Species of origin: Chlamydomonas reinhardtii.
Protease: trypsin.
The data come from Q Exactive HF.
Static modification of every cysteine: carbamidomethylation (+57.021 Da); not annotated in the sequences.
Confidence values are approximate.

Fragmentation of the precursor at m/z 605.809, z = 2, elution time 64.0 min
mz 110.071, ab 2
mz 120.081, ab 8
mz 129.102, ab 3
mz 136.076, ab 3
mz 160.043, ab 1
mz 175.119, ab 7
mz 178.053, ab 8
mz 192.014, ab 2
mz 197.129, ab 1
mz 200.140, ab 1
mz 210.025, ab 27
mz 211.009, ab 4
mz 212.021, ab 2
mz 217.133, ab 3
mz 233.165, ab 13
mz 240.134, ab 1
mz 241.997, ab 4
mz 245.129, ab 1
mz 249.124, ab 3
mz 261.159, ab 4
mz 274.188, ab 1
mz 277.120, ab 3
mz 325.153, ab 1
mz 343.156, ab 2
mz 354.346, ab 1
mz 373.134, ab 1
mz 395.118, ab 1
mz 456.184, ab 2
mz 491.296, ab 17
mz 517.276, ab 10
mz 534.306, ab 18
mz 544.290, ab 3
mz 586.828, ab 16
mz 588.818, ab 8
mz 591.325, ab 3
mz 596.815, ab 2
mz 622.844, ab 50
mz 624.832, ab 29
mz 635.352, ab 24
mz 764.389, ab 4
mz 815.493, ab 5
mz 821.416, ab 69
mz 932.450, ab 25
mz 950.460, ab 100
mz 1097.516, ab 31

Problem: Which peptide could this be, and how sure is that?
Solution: IFEGETPYVR - confident

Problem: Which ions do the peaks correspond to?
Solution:
immonium F 120.081
immonium Y 136.076
y1 175.119
a2 233.165
int(FE-28) 249.124
b2 261.159
y2 274.188
int(FE) 277.120
y4-17 517.276
y4 534.306
y5 635.352
y6 764.389
y7 821.416
y8-18 932.450
y8 950.460
y9 1097.516

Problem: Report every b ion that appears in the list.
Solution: b2.